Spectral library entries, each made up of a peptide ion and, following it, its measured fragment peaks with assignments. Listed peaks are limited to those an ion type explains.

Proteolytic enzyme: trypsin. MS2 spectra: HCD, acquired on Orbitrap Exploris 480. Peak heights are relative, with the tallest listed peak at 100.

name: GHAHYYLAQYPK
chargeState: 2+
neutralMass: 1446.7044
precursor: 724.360
mass_to_charge: [101.072, 129.103, 136.077, 147.114, 195.089, 226.157, 244.168, 266.127, 403.183, 407.233, 566.248, 606.328, 842.403, 1045.542, 1182.601]
abundance: [9.6, 100.0, 16.2, 14.4, 27.0, 13.1, 56.3, 18.4, 10.7, 14.0, 8.2, 11.6, 11.0, 14.0, 12.6]
assignment: ["Imm-Q", "y1-H2O", "Imm-Y", "y1", "b2", "y2-H2O", "y2", "b3", "b4", "y3", "b5", "y5", "b7", "y8", "y9"]
P(correct): 90%

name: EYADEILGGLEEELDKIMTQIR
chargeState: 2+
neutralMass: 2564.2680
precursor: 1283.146
mass_to_charge: [175.119, 245.076, 265.120, 288.206, 293.113, 358.162, 416.263, 429.199, 461.170, 479.177, 517.310, 590.213, 608.221, 648.352, 693.308, 703.296, 721.304, 761.439, 809.431, 834.393, 866.454, 889.530, 922.999, 923.496, 979.550, 980.050, 1004.556, 1044.066, 1101.580, 1117.648, 1137.085, 1246.698, 1274.137, 1274.644, 1375.714, 1504.773, 1674.868, 1731.910, 1844.978]
abundance: [14.7, 7.5, 5.8, 5.8, 5.6, 10.3, 8.3, 10.3, 12.2, 10.7, 13.0, 22.1, 37.7, 34.7, 10.1, 18.9, 36.2, 15.3, 6.3, 13.9, 15.3, 28.8, 19.2, 25.5, 5.9, 12.0, 14.8, 22.9, 12.1, 13.4, 16.9, 8.0, 45.4, 100.0, 15.4, 25.4, 15.1, 48.3, 21.7]
assignment: ["y1", "DE internal", "a2", "y2", "b2", "DEI internal", "y3", "ADEI internal", "b4-H2O", "b4", "y4", "b5-H2O", "b5", "y5", "a6", "b6-H2O", "b6", "y6", "y13^2+", "b7", "y15^2+", "y7", "y16^2+", "y16^2+ 13C", "y17^2+", "y17^2+ 13C", "y8", "y18^2+", "y19^2+", "y9", "y20^2+", "y10", "prec-H2O^2+", "prec-NH3^2+", "y11", "y12", "y14", "y15", "y16"]
P(correct): 99%

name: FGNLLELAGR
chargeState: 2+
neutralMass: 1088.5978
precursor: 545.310
mass_to_charge: [112.087, 120.081, 172.073, 175.121, 177.104, 200.141, 205.098, 228.136, 232.142, 285.159, 303.179, 319.143, 356.218, 404.233, 416.264, 432.227, 527.303, 658.392, 771.482, 868.493, 885.516, 925.520, 942.539]
abundance: [3.4, 62.4, 6.2, 5.9, 6.2, 9.7, 16.1, 5.5, 8.9, 6.5, 13.1, 44.4, 3.9, 15.0, 27.9, 11.6, 9.5, 100.0, 25.4, 6.8, 21.0, 7.2, 25.9]
assignment: ["Imm-R-NH3", "Imm-F", "GN internal", "y1", "a2", "NL-CO internal", "b2", "NL internal", "y2", "GNL internal", "y3", "b3", "LLE internal", "a4", "y4", "b4", "b5-H2O", "y6", "y7", "y8-NH3", "y8", "y9-NH3", "y9"]
P(correct): 99%

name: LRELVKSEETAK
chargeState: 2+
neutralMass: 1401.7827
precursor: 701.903
mass_to_charge: [129.103, 129.113, 147.114, 200.140, 218.151, 319.200, 370.241, 542.812, 584.321, 611.391, 619.840, 628.847, 664.313, 692.902, 955.559, 1084.610, 1185.645]
abundance: [80.4, 11.6, 25.2, 16.6, 26.4, 27.1, 12.4, 21.9, 14.3, 53.6, 15.9, 31.9, 21.4, 100.0, 20.9, 39.1, 14.6]
assignment: ["y1-H2O", "Imm-R", "y1", "y2-H2O", "y2", "y3", "b6^2+", "b9^2+", "b10-H2O^2+", "b5", "b11-H2O^2+", "b11^2+", "y6", "prec-H2O^2+", "b8", "b9", "b10"]
P(correct): 99%

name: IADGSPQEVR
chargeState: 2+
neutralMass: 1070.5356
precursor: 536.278
mass_to_charge: [157.134, 175.120, 185.129, 187.072, 226.119, 244.096, 260.090, 274.189, 300.158, 314.676, 331.126, 349.187, 355.163, 358.193, 377.699, 403.233, 416.216, 426.201, 444.214, 470.728, 531.291, 611.318, 628.345, 697.366, 715.377, 754.389, 772.399, 869.416, 887.427, 940.455, 958.464]
abundance: [42.5, 8.3, 29.6, 2.2, 1.2, 1.5, 3.2, 8.4, 5.0, 12.5, 3.6, 2.9, 4.4, 1.3, 1.8, 2.1, 1.8, 3.3, 1.3, 1.1, 3.3, 4.4, 64.4, 1.4, 11.8, 2.0, 41.9, 6.1, 100.0, 6.2, 63.0]
assignment: ["a2", "y1", "b2", "AD internal", "PQ internal", "ADG internal", "DGS internal", "y2", "b3", "y5^2+", "ADGS internal", "y6-H2O^2+", "PQE internal", "y6^2+", "y7-H2O^2+", "y3", "a5", "b5-H2O", "b5", "y9-H2O^2+", "y4", "y5-NH3", "y5", "y6-H2O", "y6", "y7-H2O", "y7", "y8-H2O", "y8", "y9-H2O", "y9"]
P(correct): 99%

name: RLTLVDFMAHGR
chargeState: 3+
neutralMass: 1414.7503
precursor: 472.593
mass_to_charge: [104.054, 110.072, 120.081, 175.120, 369.200, 440.238, 484.326, 571.280, 698.417, 718.352, 833.370, 845.486]
abundance: [17.5, 9.6, 100.0, 14.7, 14.1, 34.9, 20.0, 17.0, 35.7, 9.9, 8.7, 12.6]
assignment: ["Imm-M", "Imm-H", "Imm-F", "y1", "y3", "y4", "b4", "y5", "b6", "y6", "y7", "b7"]
P(correct): 99%